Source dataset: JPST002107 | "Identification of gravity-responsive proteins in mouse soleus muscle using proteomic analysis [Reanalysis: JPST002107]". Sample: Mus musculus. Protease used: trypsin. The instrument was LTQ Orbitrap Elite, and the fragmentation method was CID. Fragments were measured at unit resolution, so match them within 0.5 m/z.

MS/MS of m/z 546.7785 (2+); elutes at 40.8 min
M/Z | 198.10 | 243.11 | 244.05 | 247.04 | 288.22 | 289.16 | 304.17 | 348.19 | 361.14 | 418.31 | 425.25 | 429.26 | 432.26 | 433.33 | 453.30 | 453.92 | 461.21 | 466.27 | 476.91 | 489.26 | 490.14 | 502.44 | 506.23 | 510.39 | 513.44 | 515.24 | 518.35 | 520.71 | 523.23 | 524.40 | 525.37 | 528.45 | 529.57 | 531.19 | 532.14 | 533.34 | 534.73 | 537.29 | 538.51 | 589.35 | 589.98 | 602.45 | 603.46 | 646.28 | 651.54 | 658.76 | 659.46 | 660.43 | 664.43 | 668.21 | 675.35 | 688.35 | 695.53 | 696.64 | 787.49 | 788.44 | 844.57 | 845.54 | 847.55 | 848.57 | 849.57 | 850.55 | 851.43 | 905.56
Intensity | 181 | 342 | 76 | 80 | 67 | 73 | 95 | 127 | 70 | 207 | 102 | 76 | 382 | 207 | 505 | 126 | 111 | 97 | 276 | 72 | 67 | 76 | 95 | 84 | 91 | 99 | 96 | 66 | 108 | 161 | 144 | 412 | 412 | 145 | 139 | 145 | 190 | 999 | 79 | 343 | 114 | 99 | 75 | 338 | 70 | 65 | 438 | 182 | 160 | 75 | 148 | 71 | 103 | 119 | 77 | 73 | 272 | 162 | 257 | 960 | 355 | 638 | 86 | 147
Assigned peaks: 243.11: b2; 288.22: y3-NH3; 418.31: y4; 429.26: b3; 518.35: y8²⁺; 533.34: y5; 537.29: p-H2O²⁺; 664.43: y6; 675.35: b5; 788.44: b6; 850.55: y7; 851.43: y7 M+1
Best match: GK[Carbamidomethyl]WMDLASK (confidence 55%); else [Carbamidomethyl]-GKWMDLASK (confidence 20%)
Neutral mass: 1091.542 Da